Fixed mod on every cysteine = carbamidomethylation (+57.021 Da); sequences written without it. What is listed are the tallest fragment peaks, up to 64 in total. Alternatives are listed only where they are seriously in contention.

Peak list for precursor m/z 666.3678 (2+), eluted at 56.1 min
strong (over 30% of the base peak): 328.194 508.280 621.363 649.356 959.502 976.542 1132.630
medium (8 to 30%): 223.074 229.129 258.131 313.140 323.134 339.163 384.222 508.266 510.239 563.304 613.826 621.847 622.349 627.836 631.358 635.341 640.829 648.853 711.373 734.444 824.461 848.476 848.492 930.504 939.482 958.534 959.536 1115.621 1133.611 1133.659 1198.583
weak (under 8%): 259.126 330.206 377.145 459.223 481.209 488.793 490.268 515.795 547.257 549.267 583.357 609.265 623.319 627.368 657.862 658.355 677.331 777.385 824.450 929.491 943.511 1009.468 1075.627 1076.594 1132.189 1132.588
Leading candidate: AQGVQNLLDFVK
Match confidence: 0.99
Precursor error: -2.6 ppm
Cleavages seen: 8 of 11
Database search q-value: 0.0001
Protein match: Transcription regulator TrmB N-terminal domain-containing protein (NEF87_000855, A0ABY6HMF9)
Location: 186-197
Matched peaks:
229.129 a3
339.163 b4-NH3
490.268 y4-H2O
508.280 y4
621.363 y5
621.847 y11-H2O(2+)
622.349 y11-NH3(2+)
657.862 prec-NH3(2+)
711.373 b7
734.444 y6
824.461 b8
848.492 y7
939.482 b9
958.534 y8-H2O
959.536 y8-NH3
976.542 y8
1075.627 y9
1115.621 y10-NH3
1132.630 y10

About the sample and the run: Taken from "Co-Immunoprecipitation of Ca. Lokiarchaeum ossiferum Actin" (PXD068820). Species: Candidatus Lokiarchaeum ossiferum. Sample details: material: formaldehyde-crosslinked cell lysate; treatment: anti-Lokiactin antibody pull-down; extract: immunoprecipitation, on-bead digest. Proteins were subjected to digestion with trypsin. The instrument in this experiment was timsTOF HT.